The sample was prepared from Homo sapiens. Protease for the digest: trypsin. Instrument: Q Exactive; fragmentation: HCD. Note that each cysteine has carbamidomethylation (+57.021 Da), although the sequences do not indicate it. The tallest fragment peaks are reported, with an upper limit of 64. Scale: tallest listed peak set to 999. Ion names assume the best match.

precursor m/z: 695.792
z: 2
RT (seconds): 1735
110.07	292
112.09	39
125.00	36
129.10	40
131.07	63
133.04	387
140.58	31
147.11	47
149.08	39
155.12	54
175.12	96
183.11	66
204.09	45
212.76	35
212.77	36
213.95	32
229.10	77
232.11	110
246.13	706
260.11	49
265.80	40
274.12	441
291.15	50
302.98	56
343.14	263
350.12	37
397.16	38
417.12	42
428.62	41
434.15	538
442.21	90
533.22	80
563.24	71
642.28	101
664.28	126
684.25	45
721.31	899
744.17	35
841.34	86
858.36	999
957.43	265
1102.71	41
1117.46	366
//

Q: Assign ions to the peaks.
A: {"imm(H)": 110.07, "imm(R-17)": 112.09, "a1": 133.04, "y1": 175.12, "int. CV-28": 232.11, "a2": 246.13, "int. CV": 260.11, "b2": 274.12, "int. CVH": 397.16, "b3": 434.15, "b4": 533.22, "y4": 563.24, "y5": 664.28, "y6": 721.31, "y7-17": 841.34, "y7": 858.36, "y8": 957.43, "y9": 1117.46}

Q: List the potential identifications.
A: CLCVHGTCNNR
Assignment confidence: 99%
Other candidates: none close

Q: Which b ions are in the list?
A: b2, b3 and b4.